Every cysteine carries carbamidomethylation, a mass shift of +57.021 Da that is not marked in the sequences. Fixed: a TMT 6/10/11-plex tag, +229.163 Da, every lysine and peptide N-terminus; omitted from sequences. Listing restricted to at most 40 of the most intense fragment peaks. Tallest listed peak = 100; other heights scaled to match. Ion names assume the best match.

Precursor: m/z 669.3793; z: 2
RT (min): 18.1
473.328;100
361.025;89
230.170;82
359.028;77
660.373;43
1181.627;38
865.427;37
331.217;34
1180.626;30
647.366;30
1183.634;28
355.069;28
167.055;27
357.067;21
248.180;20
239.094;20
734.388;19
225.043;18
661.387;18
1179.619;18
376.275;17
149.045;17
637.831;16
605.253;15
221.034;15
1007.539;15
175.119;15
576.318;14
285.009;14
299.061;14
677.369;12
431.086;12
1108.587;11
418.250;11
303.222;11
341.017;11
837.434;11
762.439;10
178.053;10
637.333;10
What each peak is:
376.275: y(1)
473.328: y(2)
661.387: y(4)
762.439: y(5)
1007.539: y(8)
331.217: b(1)
418.250: b(2)
576.318: b(4)
677.369: b(5)
734.388: b(6)
865.427: b(7)
303.222: a(1)
837.434: a(7)
660.373: precursor-H2O++
230.170: whole tag
Possible identities:
#1 TSGTTGMPK	99%
Theoretical neutral mass: 1336.7426 Da
Matched intensity: 42%
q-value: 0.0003
Cleavage: one end was not made by the enzyme
Residues whose order the peaks leave open: G3-T4

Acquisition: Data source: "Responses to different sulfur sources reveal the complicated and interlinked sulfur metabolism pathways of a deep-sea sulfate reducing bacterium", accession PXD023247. The biological source of the sample is Oceanidesulfovibrio marinus. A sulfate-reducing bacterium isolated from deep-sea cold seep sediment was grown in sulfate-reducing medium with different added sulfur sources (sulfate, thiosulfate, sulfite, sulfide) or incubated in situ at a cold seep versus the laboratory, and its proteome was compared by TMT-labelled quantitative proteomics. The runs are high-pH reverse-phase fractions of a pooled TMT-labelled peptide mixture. Recorded for this sample: run type: fraction series; strain: CS1; material: cells. The proteins had been digested by trypsin. The instrument was Q Exactive Plus, and the fragmentation method was HCD.